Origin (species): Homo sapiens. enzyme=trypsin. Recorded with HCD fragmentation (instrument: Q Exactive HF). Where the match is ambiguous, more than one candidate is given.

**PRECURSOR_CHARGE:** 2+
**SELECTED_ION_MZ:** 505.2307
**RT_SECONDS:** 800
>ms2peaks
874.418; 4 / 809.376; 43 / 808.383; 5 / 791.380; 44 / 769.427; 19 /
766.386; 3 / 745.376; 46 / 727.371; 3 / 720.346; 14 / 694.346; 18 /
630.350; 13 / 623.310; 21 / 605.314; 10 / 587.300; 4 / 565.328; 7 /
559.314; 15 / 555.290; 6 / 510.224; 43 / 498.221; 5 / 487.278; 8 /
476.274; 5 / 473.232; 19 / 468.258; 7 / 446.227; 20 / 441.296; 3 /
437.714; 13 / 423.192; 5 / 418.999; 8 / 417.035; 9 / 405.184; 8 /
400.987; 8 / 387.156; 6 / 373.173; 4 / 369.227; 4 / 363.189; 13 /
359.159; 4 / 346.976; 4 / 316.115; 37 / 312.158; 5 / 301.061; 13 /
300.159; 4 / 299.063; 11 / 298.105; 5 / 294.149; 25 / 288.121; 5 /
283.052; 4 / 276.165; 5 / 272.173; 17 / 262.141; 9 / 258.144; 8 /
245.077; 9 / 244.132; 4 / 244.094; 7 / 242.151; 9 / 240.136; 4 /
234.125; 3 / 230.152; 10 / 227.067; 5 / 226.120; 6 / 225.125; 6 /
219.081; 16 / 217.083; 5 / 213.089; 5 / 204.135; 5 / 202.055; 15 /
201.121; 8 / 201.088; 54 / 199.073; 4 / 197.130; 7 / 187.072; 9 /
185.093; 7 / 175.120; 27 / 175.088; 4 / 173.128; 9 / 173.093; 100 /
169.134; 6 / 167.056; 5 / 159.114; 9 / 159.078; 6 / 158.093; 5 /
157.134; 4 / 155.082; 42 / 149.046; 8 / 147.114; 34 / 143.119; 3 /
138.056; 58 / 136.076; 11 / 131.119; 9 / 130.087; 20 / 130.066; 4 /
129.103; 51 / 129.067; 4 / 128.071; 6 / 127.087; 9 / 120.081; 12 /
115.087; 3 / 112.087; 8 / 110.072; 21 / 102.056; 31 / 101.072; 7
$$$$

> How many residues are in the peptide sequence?
9 residues.

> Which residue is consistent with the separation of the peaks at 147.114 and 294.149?
The distance between the peaks is 147.035, which fits the residue mass of methionine (M) with oxidation, 147.035.

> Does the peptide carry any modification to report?
Reportable modification: yes; oxidation on M8.

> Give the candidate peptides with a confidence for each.
AEDALSEM(ox)K, confident

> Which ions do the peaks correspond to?
- 147.114: y1+ +K
- 294.149: y2+ +M(ox)
- 423.192: y3+ +E
- 510.224: y4+ +S
- 623.310: y5+ +L
- 312.158: y5++
- 694.346: y6+ +A
- 809.376: y7+ +D
- 201.088: b2+ +AE
- 316.115: b3+ +D
- 387.156: b4+ +A
- 129.103: y1-H2O+
- 130.087: y1-NH3+
- 230.152: y2-CH4SO+
- 405.184: y3-H2O+
- 446.227: y4-CH4SO+
- 559.314: y5-CH4SO+
- 630.350: y6-CH4SO+
- 745.376: y7-CH4SO+
- 874.418: y8-CH4SO+
- 298.105: b3-H2O+
- 173.093: a2+
- 288.121: a3+
- 359.159: a4+
- 473.232: parent-CH4SO++
- 300.159: int. DAL
- 102.056: immonium E

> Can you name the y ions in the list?
y1, y2, y3, y4, y5, y6 and y7.

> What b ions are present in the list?
b2, b3 and b4.

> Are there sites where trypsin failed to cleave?
Missed cleavages: none.